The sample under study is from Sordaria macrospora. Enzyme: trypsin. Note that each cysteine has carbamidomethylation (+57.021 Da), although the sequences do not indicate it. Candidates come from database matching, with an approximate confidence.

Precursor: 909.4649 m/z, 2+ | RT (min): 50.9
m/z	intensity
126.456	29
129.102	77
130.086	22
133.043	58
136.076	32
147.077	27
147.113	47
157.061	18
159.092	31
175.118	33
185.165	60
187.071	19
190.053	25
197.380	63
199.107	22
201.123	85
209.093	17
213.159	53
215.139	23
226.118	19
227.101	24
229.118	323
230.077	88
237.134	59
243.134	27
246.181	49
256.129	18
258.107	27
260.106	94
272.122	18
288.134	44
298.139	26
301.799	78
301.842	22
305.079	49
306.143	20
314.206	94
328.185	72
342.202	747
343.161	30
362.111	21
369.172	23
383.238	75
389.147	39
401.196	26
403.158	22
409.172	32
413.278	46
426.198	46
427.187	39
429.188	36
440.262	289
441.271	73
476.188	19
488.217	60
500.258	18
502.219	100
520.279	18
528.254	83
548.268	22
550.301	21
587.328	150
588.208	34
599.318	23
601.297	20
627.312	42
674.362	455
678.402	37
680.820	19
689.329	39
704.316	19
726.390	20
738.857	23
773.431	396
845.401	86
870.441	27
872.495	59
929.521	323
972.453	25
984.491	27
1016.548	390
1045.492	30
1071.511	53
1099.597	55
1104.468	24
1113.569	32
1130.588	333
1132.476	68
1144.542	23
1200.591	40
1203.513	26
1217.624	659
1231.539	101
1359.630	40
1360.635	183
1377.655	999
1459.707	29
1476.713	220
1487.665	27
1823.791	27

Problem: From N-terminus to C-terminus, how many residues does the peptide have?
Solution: Length: 17 residues.

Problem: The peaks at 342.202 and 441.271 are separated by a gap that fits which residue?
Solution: The separation is 99.069, consistent with valine (V) at residue mass 99.068.

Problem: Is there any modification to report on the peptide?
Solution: None to report.

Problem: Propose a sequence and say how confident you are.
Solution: LDIVCSNSGVVSFGHVK [near certain]

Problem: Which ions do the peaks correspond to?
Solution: {"129.102": "y1-H2O", "130.086": "y1-NH3", "133.043": "immonium C(cam)", "147.113": "y1", "185.165": "internal IV-CO", "201.123": "a2", "213.159": "internal IV", "229.118": "b2", "237.134": "internal HV", "246.181": "y2", "260.106": "internal VC", "314.206": "a3", "328.185": "internal DIV", "342.202": "b3", "362.111": "internal CSN", "383.238": "y3", "413.278": "a4", "429.188": "internal SFGH", "440.262": "y4", "441.271": "b4", "488.217": "internal DIVC", "500.258": "y10-NH3^2+", "587.328": "y5", "601.297": "b5", "674.362": "y6", "680.820": "y13-NH3^2+", "689.329": "y13^2+", "738.857": "y14^2+", "773.431": "y7", "872.495": "y8", "929.521": "y9", "1016.548": "y10", "1045.492": "b10", "1113.569": "y11-NH3", "1130.588": "y11", "1200.591": "y12-NH3", "1217.624": "y12", "1359.630": "y13-H2O", "1360.635": "b13-H2O", "1377.655": "y13", "1459.707": "y14-NH3", "1476.713": "y14"}

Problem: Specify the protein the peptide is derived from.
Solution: Putative trihydroxynaphthalene reductase (tih, A7DWM6), residues 108 to 124; the same sequence is also encoded elsewhere (other genes: 1).

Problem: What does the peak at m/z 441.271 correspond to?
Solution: m/z 441.271 represents b4, namely the first 4 residues (LDIV), charge 1+.